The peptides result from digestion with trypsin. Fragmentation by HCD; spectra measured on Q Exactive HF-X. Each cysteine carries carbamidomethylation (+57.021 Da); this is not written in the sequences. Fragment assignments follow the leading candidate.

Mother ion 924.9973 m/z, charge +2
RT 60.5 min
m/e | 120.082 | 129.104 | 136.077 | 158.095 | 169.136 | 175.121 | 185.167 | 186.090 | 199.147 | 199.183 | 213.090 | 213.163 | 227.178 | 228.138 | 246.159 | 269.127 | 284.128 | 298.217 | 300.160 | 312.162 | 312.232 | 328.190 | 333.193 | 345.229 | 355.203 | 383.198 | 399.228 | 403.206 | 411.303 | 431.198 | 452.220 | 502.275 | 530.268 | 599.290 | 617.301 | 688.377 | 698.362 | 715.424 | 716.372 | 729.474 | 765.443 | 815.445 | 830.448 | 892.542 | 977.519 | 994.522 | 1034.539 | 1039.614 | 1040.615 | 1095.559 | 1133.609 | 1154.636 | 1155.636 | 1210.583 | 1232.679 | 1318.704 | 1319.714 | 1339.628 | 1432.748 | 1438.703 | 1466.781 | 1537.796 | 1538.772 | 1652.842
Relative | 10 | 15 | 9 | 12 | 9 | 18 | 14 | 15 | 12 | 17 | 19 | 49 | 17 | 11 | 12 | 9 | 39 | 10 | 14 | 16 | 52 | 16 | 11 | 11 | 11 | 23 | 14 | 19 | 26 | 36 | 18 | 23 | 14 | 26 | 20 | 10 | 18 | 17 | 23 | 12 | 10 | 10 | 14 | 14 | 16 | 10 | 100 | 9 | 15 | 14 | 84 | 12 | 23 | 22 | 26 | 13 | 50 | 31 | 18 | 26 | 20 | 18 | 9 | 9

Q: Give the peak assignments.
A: y1 +R 175.121 | y2 +A 246.159 | y6 715.424 | y7 +D 830.448 | y8 +F 977.519 | y9 +G 1034.539 | y10 +V 1133.609 | y11 +V 1232.679 | y12 +S 1319.714 | y13 +F 1466.781 | y15 +DA 1652.842 | b3 +VPD 312.162 | b4 +A 383.198 | b5 +F 530.268 | b6 +S 617.301 | b7 +V 716.372 | b8 +V 815.445 | y1-NH3 158.095 | b6-H2O 599.290 | b7-H2O 698.362 | a2 169.136 | a4 355.203 | a5 502.275 | a7 688.377 | internal VV 199.147 | internal PD 213.090 | internal NI 228.138 | internal PDA 284.128 | internal PDAF 431.198 | Imm-F 120.082

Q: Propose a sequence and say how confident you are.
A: VPDAFSVVGFDNIEIAR, probability 90%

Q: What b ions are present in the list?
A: b3, b4, b5, b6, b7 and b8.